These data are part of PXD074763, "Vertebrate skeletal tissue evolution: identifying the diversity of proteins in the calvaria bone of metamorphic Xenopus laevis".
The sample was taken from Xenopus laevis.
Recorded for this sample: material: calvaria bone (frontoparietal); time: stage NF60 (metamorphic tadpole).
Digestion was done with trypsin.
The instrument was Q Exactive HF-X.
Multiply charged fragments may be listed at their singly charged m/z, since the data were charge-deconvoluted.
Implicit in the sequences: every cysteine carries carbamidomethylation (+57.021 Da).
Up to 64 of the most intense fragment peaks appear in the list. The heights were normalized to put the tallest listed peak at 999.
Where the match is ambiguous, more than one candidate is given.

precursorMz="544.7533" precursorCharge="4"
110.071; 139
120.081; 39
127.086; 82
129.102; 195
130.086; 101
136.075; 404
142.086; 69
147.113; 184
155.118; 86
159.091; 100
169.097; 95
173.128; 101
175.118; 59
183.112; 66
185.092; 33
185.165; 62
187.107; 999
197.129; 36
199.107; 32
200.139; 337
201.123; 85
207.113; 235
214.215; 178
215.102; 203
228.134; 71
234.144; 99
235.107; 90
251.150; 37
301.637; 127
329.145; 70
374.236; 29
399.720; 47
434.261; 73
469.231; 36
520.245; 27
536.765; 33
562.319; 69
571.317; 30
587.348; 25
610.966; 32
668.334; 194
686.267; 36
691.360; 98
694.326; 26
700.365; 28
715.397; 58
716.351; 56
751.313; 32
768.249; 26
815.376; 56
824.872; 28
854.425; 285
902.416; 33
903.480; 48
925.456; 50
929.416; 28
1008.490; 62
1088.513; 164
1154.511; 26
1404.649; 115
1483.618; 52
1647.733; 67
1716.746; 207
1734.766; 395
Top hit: DVNLSNEHLN[Deamidated]HSDEHSLSK [strong]; alternatively DVNLSN[Deamidated]EHLNHSDEHSLSK [very weak]
These differ only in where the modification sits.
Molecular formula: C89H138N28O36; Share of listed intensity explained: 53%; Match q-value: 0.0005; Measured neutral mass: 2174.984 Da
Peak annotations, taking the likeliest candidate: imm(H) 110.071; y1-H2O 129.102; y1-NH3 130.086; y1 147.113; LS-CO internal 173.128; LS-H2O internal 183.112; a2 187.107; NL-CO internal 200.139; LS internal 201.123; b2 215.102; NL internal 228.134; y2 234.144; HL internal 251.150; b3 329.145; y4 434.261; y9++ 520.245; y5 571.317; y6 700.365; y8 902.416; y10 1154.511; y12 1404.649; y14 1647.733; y15-H2O 1716.746; y15 1734.766